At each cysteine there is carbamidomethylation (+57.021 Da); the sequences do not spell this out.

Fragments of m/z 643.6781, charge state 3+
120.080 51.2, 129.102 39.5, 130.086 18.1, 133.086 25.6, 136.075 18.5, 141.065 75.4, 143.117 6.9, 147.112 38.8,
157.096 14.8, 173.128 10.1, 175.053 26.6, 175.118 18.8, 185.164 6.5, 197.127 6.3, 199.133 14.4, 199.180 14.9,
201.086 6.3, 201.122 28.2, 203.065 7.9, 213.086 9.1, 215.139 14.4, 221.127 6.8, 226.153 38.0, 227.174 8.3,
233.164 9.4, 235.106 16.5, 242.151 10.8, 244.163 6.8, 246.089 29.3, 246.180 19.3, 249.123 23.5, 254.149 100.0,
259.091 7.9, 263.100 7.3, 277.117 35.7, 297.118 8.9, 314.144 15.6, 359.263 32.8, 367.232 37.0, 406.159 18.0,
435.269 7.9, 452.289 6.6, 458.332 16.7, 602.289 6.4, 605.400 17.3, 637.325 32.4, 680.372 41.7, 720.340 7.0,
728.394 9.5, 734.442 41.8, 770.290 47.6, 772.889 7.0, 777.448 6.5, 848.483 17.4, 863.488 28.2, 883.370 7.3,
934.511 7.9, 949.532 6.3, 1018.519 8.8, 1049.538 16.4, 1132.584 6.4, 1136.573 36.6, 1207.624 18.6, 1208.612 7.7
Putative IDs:
* [+43.0058]-PLLQQGLSDAEEFVIVK (99%)
PTMs: carbamylation on the N-terminus; Theoretical neutral mass: 1928.0255 Da; Mass error: -6.7 ppm; Explained intensity: 65%; Bond coverage: 14 of 16; Protein's organism: Homo sapiens; Precursor neutral mass: 1928.012 Da; Order not shown by the fragments: Q4-G6
Peak annotations:
- 120.080: immonium F
- 129.102: y1-H2O
- 130.086: y1-NH3
- 141.065: b1
- 147.112: y1
- 173.128: int LS-CO
- 199.180: int LL-CO
- 201.086: int AE
- 201.122: int LS
- 203.065: int SD
- 226.153: a2
- 227.174: int LL
- 242.151: int LQ
- 246.180: y2
- 249.123: int EF-CO
- 254.149: b2
- 259.091: int EE
- 277.117: int EF
- 314.144: int QQG
- 359.263: y3
- 367.232: b3
- 406.159: int EEF
- 458.332: y4
- 605.400: y5
- 680.372: b6
- 734.442: y6
- 863.488: y7
- 934.511: y8
- 1049.538: y9
- 1136.573: y10

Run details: Sample origin: Homo sapiens. Proteins were proteolysed with trypsin. Fragmentation by HCD.